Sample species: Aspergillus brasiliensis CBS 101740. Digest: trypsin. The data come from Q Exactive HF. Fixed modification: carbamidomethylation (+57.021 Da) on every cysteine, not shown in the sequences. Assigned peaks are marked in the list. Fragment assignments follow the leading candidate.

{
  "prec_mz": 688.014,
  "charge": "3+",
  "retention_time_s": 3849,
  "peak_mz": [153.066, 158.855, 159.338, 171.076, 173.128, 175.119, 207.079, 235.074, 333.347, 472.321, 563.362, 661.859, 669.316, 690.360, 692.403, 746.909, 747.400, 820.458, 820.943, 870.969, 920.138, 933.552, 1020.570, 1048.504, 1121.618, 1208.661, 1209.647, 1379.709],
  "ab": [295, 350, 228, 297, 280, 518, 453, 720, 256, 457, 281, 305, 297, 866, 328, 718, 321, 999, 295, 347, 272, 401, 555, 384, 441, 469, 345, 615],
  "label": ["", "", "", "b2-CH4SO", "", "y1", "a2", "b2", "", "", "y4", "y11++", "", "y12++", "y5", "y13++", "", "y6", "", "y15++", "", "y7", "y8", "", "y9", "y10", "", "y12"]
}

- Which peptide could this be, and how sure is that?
    M[+15.9949]SSTFIGNSTSIQELFKR: 99%

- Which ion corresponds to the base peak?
  m/z: 820.458 | Ion: y6 | Description: the last 6 residues (QELFKR), charge 1+

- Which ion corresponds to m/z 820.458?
  m/z: 820.458 | Ion: y6 | Description: the last 6 residues (QELFKR), charge 1+

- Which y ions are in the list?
  y1, y4, y5, y6, y7, y8, y9, y10, y11, y12, y13 and y15.

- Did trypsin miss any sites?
  The count is 1, after K17.